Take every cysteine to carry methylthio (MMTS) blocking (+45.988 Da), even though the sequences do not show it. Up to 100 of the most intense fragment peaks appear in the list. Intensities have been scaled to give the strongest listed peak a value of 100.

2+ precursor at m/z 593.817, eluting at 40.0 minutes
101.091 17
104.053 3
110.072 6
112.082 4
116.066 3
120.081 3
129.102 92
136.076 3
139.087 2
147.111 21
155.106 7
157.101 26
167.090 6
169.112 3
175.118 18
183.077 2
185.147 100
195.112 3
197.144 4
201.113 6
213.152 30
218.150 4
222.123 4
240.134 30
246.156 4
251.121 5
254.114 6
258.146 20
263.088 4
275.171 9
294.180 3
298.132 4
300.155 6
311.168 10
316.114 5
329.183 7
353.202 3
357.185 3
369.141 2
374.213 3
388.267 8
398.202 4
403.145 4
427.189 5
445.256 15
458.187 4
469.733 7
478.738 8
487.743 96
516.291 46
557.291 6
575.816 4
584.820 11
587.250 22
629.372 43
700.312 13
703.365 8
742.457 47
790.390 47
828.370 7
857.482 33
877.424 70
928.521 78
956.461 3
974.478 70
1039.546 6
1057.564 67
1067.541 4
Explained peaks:
129.10  y1-H2O
147.11  y1
258.15  y2-NH3
275.17  y2
316.11  DAE internal
403.15  SDAE internal
458.19  PSSDA internal
478.74  y9-H2O²⁺
487.74  y9²⁺
703.37  y6
790.39  y7
877.42  y8
956.46  y9-H2O
974.48  y9
Peptide: IVPSSDAELQK (0.98)
Modified residues: none
Backbone bonds with an ion: 6 of 10
Residues the ladder does not order: I1-V2, D6-L9
Likely also present: KEADLLAAQAR (2+, m/z 593.33): y1 175.12, y2 246.16, b3 329.18, y3 374.21, y5 516.29, b5 557.29, y6 629.37, y7 742.46, y8 857.48, y9 928.52, y10 1057.56

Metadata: Taxonomy: Gallus gallus. Digestion enzyme: trypsin. The peptides were measured on Q Exactive.